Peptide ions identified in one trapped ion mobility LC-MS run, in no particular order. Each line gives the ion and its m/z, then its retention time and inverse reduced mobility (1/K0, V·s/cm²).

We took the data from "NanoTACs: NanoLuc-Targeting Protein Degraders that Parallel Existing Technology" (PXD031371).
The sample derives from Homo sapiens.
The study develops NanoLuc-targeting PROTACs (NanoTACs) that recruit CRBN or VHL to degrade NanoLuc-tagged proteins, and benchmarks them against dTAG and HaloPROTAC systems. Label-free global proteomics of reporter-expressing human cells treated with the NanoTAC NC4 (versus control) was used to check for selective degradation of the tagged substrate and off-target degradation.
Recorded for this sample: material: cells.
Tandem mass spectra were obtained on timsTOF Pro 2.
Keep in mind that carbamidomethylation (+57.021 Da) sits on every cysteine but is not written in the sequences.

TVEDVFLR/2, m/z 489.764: 70.0 min, 1/K0 0.810
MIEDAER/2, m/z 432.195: 32.8 min, 1/K0 0.752
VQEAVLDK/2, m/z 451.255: 37.0 min, 1/K0 0.766
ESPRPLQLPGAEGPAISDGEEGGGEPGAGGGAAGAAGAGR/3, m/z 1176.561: 76.8 min, 1/K0 1.088
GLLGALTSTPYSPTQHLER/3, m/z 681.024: 88.0 min, 1/K0 0.873
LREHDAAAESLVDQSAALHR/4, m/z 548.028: 54.7 min, 1/K0 0.849
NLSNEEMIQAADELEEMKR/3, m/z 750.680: 90.9 min, 1/K0 0.961
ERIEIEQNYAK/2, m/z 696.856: 45.0 min, 1/K0 0.951
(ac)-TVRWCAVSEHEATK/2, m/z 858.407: 51.5 min, 1/K0 1.009
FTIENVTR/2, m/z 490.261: 57.1 min, 1/K0 0.807
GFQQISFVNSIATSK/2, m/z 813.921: 88.6 min, 1/K0 1.011
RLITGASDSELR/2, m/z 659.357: 43.9 min, 1/K0 0.979
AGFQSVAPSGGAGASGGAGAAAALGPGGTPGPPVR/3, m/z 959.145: 80.8 min, 1/K0 1.132
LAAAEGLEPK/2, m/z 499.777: 46.3 min, 1/K0 0.825
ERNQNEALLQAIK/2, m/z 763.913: 56.7 min, 1/K0 0.993
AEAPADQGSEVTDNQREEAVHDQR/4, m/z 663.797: 39.8 min, 1/K0 0.886
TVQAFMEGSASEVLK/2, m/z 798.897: 87.0 min, 1/K0 1.018
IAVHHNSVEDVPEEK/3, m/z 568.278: 38.6 min, 1/K0 0.860
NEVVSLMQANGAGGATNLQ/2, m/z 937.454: 88.1 min, 1/K0 1.081
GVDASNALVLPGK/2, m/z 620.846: 66.5 min, 1/K0 0.906
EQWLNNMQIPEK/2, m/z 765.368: 80.2 min, 1/K0 0.986
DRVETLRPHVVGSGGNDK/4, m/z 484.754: 39.3 min, 1/K0 0.822
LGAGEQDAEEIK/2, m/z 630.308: 44.3 min, 1/K0 0.909
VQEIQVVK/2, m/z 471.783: 43.6 min, 1/K0 0.791
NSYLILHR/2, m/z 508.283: 49.0 min, 1/K0 0.825
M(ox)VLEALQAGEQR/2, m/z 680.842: 41.9 min, 1/K0 0.932
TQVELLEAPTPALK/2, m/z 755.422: 83.1 min, 1/K0 1.002
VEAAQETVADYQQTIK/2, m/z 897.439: 64.9 min, 1/K0 1.057
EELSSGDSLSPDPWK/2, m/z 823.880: 75.8 min, 1/K0 1.026
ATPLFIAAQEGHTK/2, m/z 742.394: 56.1 min, 1/K0 1.033
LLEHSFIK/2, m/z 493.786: 50.5 min, 1/K0 0.837
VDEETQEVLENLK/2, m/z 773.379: 78.1 min, 1/K0 0.992
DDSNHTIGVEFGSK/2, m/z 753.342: 54.4 min, 1/K0 0.970
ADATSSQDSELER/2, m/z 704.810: 36.6 min, 1/K0 0.932
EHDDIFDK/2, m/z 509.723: 39.1 min, 1/K0 0.809
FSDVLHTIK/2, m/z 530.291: 55.4 min, 1/K0 0.883
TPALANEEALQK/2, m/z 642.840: 50.2 min, 1/K0 0.900
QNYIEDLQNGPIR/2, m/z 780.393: 79.6 min, 1/K0 0.992
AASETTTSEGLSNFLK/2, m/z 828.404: 77.7 min, 1/K0 1.040
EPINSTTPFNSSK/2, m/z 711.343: 51.5 min, 1/K0 0.962
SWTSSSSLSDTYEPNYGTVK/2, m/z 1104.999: 77.2 min, 1/K0 1.171
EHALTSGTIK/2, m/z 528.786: 15.5 min, 1/K0 0.829
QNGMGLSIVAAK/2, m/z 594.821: 63.1 min, 1/K0 0.891
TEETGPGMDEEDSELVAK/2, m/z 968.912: 62.2 min, 1/K0 1.090
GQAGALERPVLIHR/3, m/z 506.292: 47.4 min, 1/K0 0.789
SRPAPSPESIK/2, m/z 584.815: 33.7 min, 1/K0 0.872
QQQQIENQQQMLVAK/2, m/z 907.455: 52.3 min, 1/K0 1.089
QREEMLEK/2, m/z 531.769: 12.9 min, 1/K0 0.850
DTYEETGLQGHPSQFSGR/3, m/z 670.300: 54.9 min, 1/K0 0.842
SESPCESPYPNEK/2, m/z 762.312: 39.9 min, 1/K0 0.940
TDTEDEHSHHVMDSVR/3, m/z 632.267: 33.4 min, 1/K0 0.861
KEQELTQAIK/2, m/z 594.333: 36.2 min, 1/K0 0.882
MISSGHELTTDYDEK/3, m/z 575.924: 49.1 min, 1/K0 0.802
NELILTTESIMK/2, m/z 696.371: 88.1 min, 1/K0 0.977
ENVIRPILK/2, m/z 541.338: 49.8 min, 1/K0 0.847
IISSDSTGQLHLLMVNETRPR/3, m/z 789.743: 76.6 min, 1/K0 1.013
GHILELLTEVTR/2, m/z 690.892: 92.6 min, 1/K0 0.961